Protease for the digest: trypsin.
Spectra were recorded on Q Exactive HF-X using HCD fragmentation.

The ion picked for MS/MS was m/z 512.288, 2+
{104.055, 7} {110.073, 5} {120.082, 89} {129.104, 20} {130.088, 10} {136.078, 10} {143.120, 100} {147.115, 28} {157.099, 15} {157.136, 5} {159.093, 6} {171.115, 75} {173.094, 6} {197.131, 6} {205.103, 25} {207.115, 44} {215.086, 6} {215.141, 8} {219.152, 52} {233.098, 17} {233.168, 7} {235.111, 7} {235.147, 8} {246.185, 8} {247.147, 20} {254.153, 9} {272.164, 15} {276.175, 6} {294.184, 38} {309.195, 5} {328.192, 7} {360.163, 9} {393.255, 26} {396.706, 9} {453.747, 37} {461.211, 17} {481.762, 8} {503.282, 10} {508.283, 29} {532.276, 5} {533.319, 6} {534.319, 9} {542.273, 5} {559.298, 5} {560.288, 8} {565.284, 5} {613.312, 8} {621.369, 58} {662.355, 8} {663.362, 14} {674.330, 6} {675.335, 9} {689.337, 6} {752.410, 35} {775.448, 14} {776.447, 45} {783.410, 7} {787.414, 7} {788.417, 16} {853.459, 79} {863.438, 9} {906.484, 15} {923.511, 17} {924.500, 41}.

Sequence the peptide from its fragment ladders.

The precursor's neutral mass is 1022.561 Da, given m/z 512.288 and charge 2+.

y series | from C-terminus | start H2O + H+ (19.018):
y1 147.115: +128.097 = K
y2 294.184: +147.069 = F
y3 393.255: +99.071 = V
y4 508.283: +115.028 = D
y5 621.369: +113.086 = L/I
y6 752.410: +131.041 = M
y7 853.459: +101.049 = T
y8 924.500: +71.041 = A
Subtract the last y ion from the whole peptide (MH+): 99.07 = V

b ladder (N-terminus first), start = proton (1.007):
b2 171.115: +170.108 = a gap consistent with A + V, or G + L/I
b3 272.164: +101.049 = T

The spectrum matches VATMIDVFK, whose calculated mass is 1022.547 Da. Caveat: nothing in these steps tells L from I.

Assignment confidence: firm
Peak labels:
  104.06 Imm-M
  120.08 Imm-F
  129.10 y1-H2O
  130.09 y1-NH3
  143.12 a2
  147.12 y1
  171.12 b2
  173.09 AT internal
  205.10 TM-CO internal
  215.09 TM-H2O internal
  219.15 VF-CO internal
  233.10 TM internal
  247.15 VF internal
  254.15 b3-H2O
  272.16 b3
  276.18 y2-H2O
  294.18 y2
  328.19 IDV internal
  360.16 MID internal
  393.26 y3
  453.75 y8-H2O++
  461.21 TMID internal
  503.28 parent-H2O++
  508.28 y4
  613.31 b6-H2O
  621.37 y5
  752.41 y6
  853.46 y7
  906.48 y8-H2O
  924.50 y8